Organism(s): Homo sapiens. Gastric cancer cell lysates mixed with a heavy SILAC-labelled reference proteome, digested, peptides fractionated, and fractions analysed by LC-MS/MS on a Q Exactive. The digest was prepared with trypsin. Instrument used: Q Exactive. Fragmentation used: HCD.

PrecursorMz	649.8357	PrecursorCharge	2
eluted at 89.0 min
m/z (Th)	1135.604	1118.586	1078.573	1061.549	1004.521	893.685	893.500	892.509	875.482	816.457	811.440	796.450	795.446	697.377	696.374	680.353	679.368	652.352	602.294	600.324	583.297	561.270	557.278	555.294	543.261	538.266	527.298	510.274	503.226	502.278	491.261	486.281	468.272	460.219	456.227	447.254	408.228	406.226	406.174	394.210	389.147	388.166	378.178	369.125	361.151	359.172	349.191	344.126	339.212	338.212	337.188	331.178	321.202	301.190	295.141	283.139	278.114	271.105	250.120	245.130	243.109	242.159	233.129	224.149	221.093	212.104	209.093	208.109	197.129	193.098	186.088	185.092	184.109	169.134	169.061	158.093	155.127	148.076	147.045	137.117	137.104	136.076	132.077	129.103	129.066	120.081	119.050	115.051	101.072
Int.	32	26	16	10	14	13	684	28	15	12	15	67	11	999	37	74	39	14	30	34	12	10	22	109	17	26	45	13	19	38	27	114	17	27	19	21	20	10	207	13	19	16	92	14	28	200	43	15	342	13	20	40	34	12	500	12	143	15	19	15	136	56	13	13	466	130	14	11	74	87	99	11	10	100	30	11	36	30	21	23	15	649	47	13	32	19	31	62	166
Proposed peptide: YGGQPVPNFPSK(+8)
Estimated probability: 0.99
Could also be: none
PTMs: a heavy SILAC label on K12; Chemical formula: C54[13C]6H87N13[15N]2O17; Calculated monoisotopic mass: 1297.6546 Da; Mass error: +1.7 ppm; Intensity explained: 82%; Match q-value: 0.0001; Protein match: Filamin-A (FLNA, P21333); Residues: 1235-1246; Protein's organism: Homo sapiens; Precursor neutral mass: 1297.657 Da; Order not shown by the fragments: none
Interpreted peaks:
mz,ion
697.377,y6
893.500,y8
136.076,Imm-Y
221.093,b2
339.212,y3
406.174,b4
359.172,internal PNF
101.072,Imm-Q
278.114,b3
243.109,internal GGQ
212.104,internal PN
486.281,y4
555.294,internal PVPNF
169.134,internal PV-CO
186.088,internal GQ
378.178,a4
193.098,a2
680.353,y6-NH3
197.129,internal PV
796.450,y7
115.051,internal GG
242.159,y2
349.191,y6^2
679.368,y6-H2O
502.278,y9-H2O^2
155.127,y1
321.202,y3-H2O
600.324,y5
1135.604,y11
602.294,b6
137.117,y1-H2O
447.254,y8^2
408.228,internal PVPN
250.120,a3
120.081,Imm-F
456.227,internal PNFP
389.147,b4-NH3
503.226,b5
468.272,y4-H2O
543.261,internal PNFPS
1078.573,y10
388.166,b4-H2O
875.482,y8-H2O
245.130,internal FP
224.149,y2-H2O
283.139,internal GQP
583.297,y5-NH3
158.093,internal GQ-CO
185.092,internal PS
184.109,internal PN-CO
1061.549,y10-NH3